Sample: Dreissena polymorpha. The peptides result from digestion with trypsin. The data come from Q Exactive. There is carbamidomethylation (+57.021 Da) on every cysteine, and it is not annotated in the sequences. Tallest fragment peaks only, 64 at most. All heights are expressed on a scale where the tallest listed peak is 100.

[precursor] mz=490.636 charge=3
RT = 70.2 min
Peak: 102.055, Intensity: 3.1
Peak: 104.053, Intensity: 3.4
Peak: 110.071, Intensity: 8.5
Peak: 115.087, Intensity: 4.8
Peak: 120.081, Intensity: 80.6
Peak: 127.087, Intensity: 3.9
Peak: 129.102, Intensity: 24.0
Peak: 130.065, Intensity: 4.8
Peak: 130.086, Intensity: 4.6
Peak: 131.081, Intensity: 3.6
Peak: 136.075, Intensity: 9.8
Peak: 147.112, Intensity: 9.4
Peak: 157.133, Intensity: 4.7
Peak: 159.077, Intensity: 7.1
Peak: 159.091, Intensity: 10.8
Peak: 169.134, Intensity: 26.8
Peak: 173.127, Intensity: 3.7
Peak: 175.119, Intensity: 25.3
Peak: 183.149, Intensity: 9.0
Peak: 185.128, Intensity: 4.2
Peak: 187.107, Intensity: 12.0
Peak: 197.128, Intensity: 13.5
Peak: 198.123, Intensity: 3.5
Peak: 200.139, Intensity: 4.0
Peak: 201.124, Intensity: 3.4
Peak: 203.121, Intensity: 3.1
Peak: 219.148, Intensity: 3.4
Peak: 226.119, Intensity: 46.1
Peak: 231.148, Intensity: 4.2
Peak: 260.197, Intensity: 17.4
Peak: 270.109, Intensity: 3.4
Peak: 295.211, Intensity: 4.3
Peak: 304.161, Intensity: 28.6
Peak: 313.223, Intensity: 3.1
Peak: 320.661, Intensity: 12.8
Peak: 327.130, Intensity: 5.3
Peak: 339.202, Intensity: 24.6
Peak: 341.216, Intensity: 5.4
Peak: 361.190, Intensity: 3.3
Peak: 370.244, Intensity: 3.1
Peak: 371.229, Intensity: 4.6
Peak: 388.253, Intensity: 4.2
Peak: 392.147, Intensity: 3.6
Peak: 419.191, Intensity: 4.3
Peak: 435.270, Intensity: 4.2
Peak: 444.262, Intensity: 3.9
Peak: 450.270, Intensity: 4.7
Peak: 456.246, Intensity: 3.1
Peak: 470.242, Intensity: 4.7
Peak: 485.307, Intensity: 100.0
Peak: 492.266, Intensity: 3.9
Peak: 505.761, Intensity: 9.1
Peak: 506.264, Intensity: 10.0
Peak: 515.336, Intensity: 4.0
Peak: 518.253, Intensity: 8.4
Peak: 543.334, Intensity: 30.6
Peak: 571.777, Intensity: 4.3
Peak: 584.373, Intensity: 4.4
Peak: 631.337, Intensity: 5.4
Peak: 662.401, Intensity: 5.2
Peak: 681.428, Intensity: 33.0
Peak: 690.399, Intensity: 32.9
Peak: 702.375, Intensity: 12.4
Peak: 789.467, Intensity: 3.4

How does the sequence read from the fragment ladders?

For the precursor at m/z 490.636 in charge state 3+, the neutral mass is 1468.886 Da.

In the y series, reading runs from the C-terminus and begins at water plus a proton (19.018):
y1 147.112: +128.094 = K
y2 260.197: +113.085 = L/I
y3 388.253: +128.056 = Q
y4 485.307: +97.054 = P
y5 584.373: +99.066 = V
y6 681.428: +97.055 = P
End of the y ladder to MH+: 788.47 = a gap of unknown composition

The b ladder begins at 1.007 (a proton) and is read from the N-terminus:
b2 200.139: +199.132 = a gap that could be A + K
b3 313.223: +113.084 = L/I
b4 444.262: +131.039 = M
b5 543.334: +99.072 = V
b6 690.399: +147.065 = F
b7 789.467: +99.068 = V

The steps fix [199.132]LMVFVPVPQLK, where a mass stands for residues that they leave open. Each L may be isoleucine.

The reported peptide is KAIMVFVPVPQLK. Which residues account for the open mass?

199.132 = KA (calculated 199.132)
Whole peptide: calculated 1468.884 Da, measured 1468.886.

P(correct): 0.99
Interpreted peaks: 147.11: y1+, 260.20: y2+, 388.25: y3+, 485.31: y4+, 584.37: y5+, 681.43: y6+, 341.22: y6++, 200.14: b2+, 313.22: b3+, 444.26: b4+, 543.33: b5+, 690.40: b6+, 789.47: b7+, 662.40: b12++, 129.10: y1-H2O+, 130.09: y1-NH3+, 370.24: y3-H2O+, 371.23: y3-NH3+, 295.21: b3-H2O+, 515.34: a5+, 157.13: AI-CO internal, 169.13: VP-CO internal, 185.13: AI internal, 197.13: VP internal, 198.12: PQ-CO internal, 226.12: PQ internal, 339.20: PQL internal, 104.05: imm. M, 120.08: imm. F